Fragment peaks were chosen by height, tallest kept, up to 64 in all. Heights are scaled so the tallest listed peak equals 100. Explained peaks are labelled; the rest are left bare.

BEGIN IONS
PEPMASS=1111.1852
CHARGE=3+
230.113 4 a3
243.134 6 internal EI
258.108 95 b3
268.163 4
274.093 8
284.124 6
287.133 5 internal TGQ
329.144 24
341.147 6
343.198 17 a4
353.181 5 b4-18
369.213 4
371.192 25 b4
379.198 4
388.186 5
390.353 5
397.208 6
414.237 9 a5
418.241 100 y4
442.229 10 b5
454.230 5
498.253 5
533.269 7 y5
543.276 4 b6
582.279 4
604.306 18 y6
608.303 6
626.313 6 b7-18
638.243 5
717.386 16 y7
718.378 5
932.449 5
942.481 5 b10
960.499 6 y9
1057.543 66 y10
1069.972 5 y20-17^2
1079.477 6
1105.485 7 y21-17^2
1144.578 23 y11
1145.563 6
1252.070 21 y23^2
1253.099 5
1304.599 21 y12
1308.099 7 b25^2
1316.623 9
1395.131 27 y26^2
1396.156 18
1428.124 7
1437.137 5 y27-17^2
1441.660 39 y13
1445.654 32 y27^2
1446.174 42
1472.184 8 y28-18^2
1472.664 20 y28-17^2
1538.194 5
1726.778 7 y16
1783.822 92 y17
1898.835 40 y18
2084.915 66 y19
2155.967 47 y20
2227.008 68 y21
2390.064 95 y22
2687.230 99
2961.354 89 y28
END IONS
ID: GAEIATTGQLYAAWDGGLDHC(cam)SPGWLADGSVR (firm, 99%)
Chemical formula: C145H215N41O48S
Share of listed intensity explained: 79%
Source protein: Brevican core protein (BCAN, Q96GW7)
Location: 281-312
Taxon: Homo sapiens
Measured neutral mass: 3330.534 Da

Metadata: The material is from Homo sapiens. Recorded for this sample: material: cerebrospinal fluid. The protease here was trypsin. MS instrument: Q Exactive. These are deconvoluted peaks, so an ion of higher charge, the precursor included, can appear at its 1+ m/z.